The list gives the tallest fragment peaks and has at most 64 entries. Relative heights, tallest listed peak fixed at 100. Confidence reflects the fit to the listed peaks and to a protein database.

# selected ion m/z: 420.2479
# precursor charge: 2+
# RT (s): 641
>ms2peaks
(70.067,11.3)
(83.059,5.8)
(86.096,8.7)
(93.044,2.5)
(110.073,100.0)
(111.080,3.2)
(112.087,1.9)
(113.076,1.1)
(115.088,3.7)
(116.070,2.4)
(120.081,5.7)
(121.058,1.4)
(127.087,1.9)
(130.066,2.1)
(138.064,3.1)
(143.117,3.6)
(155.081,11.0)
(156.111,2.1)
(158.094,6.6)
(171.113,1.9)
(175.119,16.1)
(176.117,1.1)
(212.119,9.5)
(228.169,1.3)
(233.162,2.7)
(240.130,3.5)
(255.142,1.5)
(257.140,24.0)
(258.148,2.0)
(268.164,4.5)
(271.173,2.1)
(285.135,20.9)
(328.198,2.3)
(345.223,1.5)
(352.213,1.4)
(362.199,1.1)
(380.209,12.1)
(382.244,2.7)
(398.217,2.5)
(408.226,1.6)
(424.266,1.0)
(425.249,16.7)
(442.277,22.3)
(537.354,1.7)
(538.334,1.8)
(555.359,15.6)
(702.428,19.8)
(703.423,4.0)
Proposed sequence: HFIPGLR (99%)
PTMs: none | Formula: C40H62N12O8 | Precursor error: -0.1 ppm | Backbone bonds with an ion: 5 of 6 | From protein: L-2-hydroxyglutarate dehydrogenase, mitochondrial (410999, A0A7M7GZX1) | Residues the ladder does not order: G5-L6
Fragment matches:
86.096: immonium L/I
110.073: immonium H
112.087: immonium R-NH3
120.081: immonium F
127.087: int PG-CO
143.117: int GL-CO
155.081: int PG
158.094: y1-NH3
171.113: int GL
175.119: y1
257.140: a2
258.148: a2 isotope
268.164: int IPG
271.173: y2-NH3
285.135: b2
328.198: y3-NH3
345.223: y3
380.209: b3-H2O
398.217: b3
424.266: y4-H2O
425.249: y4-NH3
442.277: y4
538.334: y5-NH3
555.359: y5
702.428: y6
703.423: y6 isotope

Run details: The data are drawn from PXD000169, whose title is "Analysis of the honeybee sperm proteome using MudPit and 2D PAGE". Sample source (organism): Apis mellifera. Proteins were digested with trypsin.